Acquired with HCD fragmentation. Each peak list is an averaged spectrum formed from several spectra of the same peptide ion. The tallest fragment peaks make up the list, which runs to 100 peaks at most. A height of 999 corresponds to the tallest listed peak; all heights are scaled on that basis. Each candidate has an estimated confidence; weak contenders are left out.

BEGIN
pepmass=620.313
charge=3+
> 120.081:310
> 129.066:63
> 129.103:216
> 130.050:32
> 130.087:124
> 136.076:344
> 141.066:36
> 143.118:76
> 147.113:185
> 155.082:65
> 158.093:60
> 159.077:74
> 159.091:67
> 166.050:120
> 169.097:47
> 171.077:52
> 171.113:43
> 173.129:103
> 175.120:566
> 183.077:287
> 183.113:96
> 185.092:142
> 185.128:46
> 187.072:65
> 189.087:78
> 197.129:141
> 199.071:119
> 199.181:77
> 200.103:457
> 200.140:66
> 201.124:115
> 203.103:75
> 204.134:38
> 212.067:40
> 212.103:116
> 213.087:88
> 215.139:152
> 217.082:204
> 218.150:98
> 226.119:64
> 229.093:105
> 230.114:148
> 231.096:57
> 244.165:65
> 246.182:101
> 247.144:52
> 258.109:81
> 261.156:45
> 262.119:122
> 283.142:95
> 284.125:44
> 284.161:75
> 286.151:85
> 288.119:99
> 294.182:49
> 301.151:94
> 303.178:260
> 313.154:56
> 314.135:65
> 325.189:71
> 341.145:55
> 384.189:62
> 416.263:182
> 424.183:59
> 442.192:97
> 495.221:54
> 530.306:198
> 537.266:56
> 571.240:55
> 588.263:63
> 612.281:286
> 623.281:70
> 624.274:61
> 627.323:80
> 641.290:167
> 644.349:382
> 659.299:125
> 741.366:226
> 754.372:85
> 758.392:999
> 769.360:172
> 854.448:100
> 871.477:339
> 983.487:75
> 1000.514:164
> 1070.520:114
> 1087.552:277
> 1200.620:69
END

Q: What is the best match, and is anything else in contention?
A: AQTTEGALSEINNNLQR
Posterior probability: 99%

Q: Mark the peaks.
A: 129.066 = internal GA, 158.093 = y1-NH3, 159.077 = internal EG-CO, 173.129 = internal LS-CO, 175.120 = y1, 183.077 = b2-NH3, 183.113 = internal LS-H2O, 185.092 = internal TT-H2O, 185.128 = internal AL, 187.072 = internal EG, 189.087 = internal SE-CO, 199.071 = internal SE-H2O, 200.103 = b2, 201.124 = internal LS, 203.103 = internal TT, 212.103 = internal QT-H2O, 213.087 = internal TE-H2O, 217.082 = internal SE, 229.093 = internal NN, 230.114 = internal QT, 231.096 = internal TE, 258.109 = internal EGA, 283.142 = b3-H2O, 284.125 = b3-NH3, 286.151 = y2-NH3, 288.119 = internal TEG, 301.151 = b3, 303.178 = y2, 384.189 = b4-H2O, 416.263 = y3, 530.306 = y4, 571.240 = b6-NH3, 588.263 = b6, 627.323 = y5-NH3, 641.290 = b7-H2O, 644.349 = y5, 659.299 = b7, 741.366 = y6-NH3, 754.372 = b8-H2O, 758.392 = y6, 854.448 = y7-NH3, 871.477 = y7, 983.487 = y8-NH3, 1000.514 = y8, 1070.520 = y9-NH3, 1087.552 = y9

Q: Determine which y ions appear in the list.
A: y1, y2, y3, y4, y5, y6, y7, y8 and y9.

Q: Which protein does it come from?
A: Flagellin (fliC, P04949), residues 75 to 91.